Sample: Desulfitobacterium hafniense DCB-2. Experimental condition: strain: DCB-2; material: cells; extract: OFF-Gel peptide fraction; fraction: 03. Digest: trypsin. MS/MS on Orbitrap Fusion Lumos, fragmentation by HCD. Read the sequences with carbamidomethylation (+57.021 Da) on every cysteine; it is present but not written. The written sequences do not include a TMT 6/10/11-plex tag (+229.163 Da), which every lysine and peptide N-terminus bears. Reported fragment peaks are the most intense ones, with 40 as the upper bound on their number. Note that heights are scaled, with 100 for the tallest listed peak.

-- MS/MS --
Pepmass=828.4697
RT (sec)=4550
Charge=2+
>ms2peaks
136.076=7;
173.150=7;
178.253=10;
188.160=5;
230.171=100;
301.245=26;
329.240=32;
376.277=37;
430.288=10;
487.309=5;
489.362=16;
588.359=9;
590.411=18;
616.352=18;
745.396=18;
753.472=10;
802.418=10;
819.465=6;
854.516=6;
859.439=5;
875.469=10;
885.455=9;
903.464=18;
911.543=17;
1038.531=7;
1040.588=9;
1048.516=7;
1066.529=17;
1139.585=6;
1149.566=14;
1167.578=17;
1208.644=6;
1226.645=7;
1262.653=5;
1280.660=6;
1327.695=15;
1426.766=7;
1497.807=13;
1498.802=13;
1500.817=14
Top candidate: VTGEEGTYTIK, 99%
Modifications: only the fixed ones
Molecular formula: C68[13C]8H124N14[15N]2O24
Error: +3.9 ppm
Cleavages seen: 10 of 10
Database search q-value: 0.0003
From protein: Urocanate reductase (Dhaf_4309, B8FUP4)
Residues: 211-221
Order not shown by the fragments: none
Marked peaks: 136.076 (imm(Y)), 230.171 (intact tag), 301.245 (a1), 329.240 (b1), 376.277 (y1), 430.288 (b2), 487.309 (b3), 489.362 (y2), 588.359 (a4), 590.411 (y3), 616.352 (b4), 745.396 (b5), 753.472 (y4), 802.418 (b6), 819.465 (precursor-H2O 2+), 854.516 (y5), 875.469 (a7), 885.455 (b7-H2O), 903.464 (b7), 911.543 (y6), 1038.531 (a8), 1040.588 (y7), 1048.516 (b8-H2O), 1066.529 (b8), 1139.585 (a9), 1149.566 (b9-H2O), 1167.578 (b9), 1208.644 (y9-H2O), 1226.645 (y9), 1262.653 (b10-H2O), 1280.660 (b10), 1327.695 (y10)